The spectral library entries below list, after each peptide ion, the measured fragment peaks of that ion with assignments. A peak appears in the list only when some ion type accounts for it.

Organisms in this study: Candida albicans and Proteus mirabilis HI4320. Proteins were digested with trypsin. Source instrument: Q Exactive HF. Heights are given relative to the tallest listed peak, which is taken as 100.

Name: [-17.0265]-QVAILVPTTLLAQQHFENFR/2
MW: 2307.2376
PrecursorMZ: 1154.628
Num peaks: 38
120.0810 2 F immonium
157.1336 6 int. AI-28
171.1126 2 int. VA
175.1185 3 y1
181.0965 1 int. PT-18
185.1282 2 int. AI
199.1057 1 int. PT
199.1803 2 int. IL-28
227.1748 3 int. IL
254.1481 2 a3
264.1346 2 b3-18
282.1454 14 b3
298.2147 1 int. AIL
300.1552 3 int. PTT
322.1854 2 y2
367.2338 61 a4
395.2289 100 b4
413.2384 5 int. PTTL
436.2312 5 y3
480.3155 2 a5
508.3134 27 b5
565.2719 3 y4
607.3785 3 b6
712.3388 4 y5
849.3989 7 y6
960.4362 2 y7-17
977.4615 5 y7
1105.5193 5 y8
1176.5527 8 y9
1289.6410 6 y10
1402.7173 2 y11
1503.7672 1 y12
1604.7968 1 y13
1605.7872 1 y13 13C
1684.8358 3 y14-17
1701.8706 36 y14
1800.9282 5 y15
1914.0039 2 y16
How sure: almost certain, 99%